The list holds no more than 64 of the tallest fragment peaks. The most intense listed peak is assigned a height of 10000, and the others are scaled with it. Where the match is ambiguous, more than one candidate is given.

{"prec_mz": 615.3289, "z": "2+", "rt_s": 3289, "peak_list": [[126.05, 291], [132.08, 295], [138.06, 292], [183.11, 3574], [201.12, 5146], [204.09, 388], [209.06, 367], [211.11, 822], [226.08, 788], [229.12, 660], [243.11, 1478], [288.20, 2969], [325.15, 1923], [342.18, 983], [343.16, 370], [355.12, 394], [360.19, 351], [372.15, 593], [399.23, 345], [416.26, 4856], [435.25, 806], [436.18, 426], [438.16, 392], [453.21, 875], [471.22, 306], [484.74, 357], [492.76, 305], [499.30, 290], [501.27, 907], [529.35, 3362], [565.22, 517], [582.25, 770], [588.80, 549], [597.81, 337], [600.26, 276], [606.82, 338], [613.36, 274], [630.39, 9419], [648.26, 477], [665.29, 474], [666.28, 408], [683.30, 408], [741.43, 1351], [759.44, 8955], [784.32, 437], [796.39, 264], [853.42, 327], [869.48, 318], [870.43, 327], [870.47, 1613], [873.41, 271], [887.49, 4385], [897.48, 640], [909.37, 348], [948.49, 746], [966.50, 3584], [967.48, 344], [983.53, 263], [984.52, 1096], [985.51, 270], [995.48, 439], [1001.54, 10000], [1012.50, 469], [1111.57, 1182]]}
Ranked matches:
1. EVNQETIQRL (near certain, 99%)
Matched intensity: 76%; Protein's organism: Homo sapiens
Peak labels: 201.12 = a2+; 211.11 = b2-H2O+; 229.12 = b2+; 243.11 = int. NQ; 288.20 = y2+; 325.15 = b3-H2O+; 342.18 = int. VNQ; 343.16 = b3+; 372.15 = int. NQE; 399.23 = y3-NH3+; 416.26 = y3+; 435.25 = y7-H2O++; 453.21 = b4-H2O+; 471.22 = b4+; 492.76 = y8-NH3++; 499.30 = int. TIQR; 501.27 = y8++; 529.35 = y4+; 582.25 = b5-H2O+; 600.26 = b5+; 613.36 = y5-NH3+; 630.39 = y5+; 683.30 = b6-H2O+; 741.43 = y6-H2O+; 759.44 = y6+; 796.39 = b7-H2O+; 869.48 = y7-H2O+; 870.47 = y7-NH3+; 887.49 = y7+; 983.53 = y8-H2O+; 984.52 = y8-NH3+; 1001.54 = y8+

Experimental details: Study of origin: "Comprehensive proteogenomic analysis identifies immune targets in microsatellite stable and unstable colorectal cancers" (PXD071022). The analysed material came from Homo sapiens. Conditions of this sample: material: primary tumor tissue (colon); clinical group: colorectal adenocarcinoma; extract: HLA class I peptides (W6/32 immunoprecipitation). Peptides analyzed as is, no protease digest. Instrument: Orbitrap Ascend.